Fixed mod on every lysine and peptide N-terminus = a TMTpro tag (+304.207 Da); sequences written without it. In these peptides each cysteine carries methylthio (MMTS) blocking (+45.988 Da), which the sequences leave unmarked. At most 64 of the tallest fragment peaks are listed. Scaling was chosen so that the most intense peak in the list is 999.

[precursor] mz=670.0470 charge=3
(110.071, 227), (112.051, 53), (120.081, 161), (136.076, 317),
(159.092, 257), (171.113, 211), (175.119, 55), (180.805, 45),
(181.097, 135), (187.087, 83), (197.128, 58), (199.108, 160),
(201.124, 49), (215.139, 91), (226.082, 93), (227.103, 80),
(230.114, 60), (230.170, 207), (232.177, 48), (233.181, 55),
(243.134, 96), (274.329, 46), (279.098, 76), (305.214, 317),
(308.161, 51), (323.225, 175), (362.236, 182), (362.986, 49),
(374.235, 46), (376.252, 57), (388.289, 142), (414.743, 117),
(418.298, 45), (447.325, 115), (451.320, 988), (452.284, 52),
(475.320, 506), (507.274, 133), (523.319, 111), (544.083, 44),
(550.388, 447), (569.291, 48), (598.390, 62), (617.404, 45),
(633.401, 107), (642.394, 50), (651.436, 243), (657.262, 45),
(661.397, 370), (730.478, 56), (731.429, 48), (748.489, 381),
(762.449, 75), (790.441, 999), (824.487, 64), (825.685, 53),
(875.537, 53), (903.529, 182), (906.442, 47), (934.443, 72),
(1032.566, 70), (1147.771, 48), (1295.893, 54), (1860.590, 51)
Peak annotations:
mz,ion
159.092,W immonium
171.113,internal PT-CO
181.097,internal PT-H2O
199.108,internal PT
201.124,internal TV
215.139,internal EI-CO
243.134,internal EI
305.214,cleaved tag
362.236,b1
447.325,a2
451.320,y1
475.320,b2
550.388,y2
633.401,a3
651.436,y3
661.397,b3
730.478,y4-H2O
748.489,y4
762.449,a4
790.441,b4
903.529,b5
1032.566,b6
Leading candidate: GLWEIENNPTVK
How sure: 99%
Modified residues: only the fixed ones
Precursor mass error: -4.7 ppm
Explained intensity: 64%
Bonds covered: 10 of 11
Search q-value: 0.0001
Protein: Hepatoma-derived growth factor (HDGF, P51858)
Protein's organism: Homo sapiens
Precursor neutral mass: 2007.119 Da
Order not shown by the fragments: none

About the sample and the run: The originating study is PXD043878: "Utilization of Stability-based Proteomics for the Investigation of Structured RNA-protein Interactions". Source species: Homo sapiens. Experimental condition: strain: LNCaP; material: nuclear lysate. Proteolytic enzyme: trypsin. Run on Orbitrap Exploris 480, fragmented with HCD.